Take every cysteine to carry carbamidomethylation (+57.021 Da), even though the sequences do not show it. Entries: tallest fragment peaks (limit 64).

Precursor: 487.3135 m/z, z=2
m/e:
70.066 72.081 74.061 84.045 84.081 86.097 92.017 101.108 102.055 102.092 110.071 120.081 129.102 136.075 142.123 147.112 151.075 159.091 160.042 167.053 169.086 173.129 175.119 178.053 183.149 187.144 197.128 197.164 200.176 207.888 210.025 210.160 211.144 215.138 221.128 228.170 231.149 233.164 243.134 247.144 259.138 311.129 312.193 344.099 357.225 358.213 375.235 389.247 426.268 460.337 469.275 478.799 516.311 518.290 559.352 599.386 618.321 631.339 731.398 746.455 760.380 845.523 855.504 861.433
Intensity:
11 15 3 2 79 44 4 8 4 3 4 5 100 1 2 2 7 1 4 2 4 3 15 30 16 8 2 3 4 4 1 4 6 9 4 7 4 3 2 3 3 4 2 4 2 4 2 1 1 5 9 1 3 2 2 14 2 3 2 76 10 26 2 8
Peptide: KVFIPLTR
Match probability: 0.99
Modified residues: none
Formula: C47H80N12O10
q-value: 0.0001
From protein: FO synthase (fbiC, A0A9R0P3F5)
Organism: Amycolatopsis mediterranei
Assignments: 70.066 imm(P); 72.081 imm(V); 74.061 imm(T); 84.081 imm(K-NH3); 86.097 imm(L/I); 101.108 a1; 120.081 imm(F); 175.119 y1; 200.176 a2; 210.160 b2-H2O; 211.144 b2-NH3; 228.170 b2; 247.144 int(VF); 259.138 y2-NH3; 312.193 int(PLT); 357.225 b3-H2O; 358.213 b3-NH3; 375.235 b3; 389.247 y3; 469.275 y4-NH3; 478.799 precursor-NH3²⁺; 599.386 y5; 746.455 y6; 845.523 y7
Likely also present: ITEDLLDR/2 at m/z 487.76, with 215.138 b2; 516.311 y4; 631.339 y5; 760.380 y6; 861.433 y7

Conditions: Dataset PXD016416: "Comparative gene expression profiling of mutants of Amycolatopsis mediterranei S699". Taxonomy: Amycolatopsis mediterranei S699. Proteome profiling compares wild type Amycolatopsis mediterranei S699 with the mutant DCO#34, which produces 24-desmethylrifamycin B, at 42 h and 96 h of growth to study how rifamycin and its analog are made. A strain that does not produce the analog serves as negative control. Sample conditions: material: cells. The digestion used trypsin. The instrument was Q Exactive.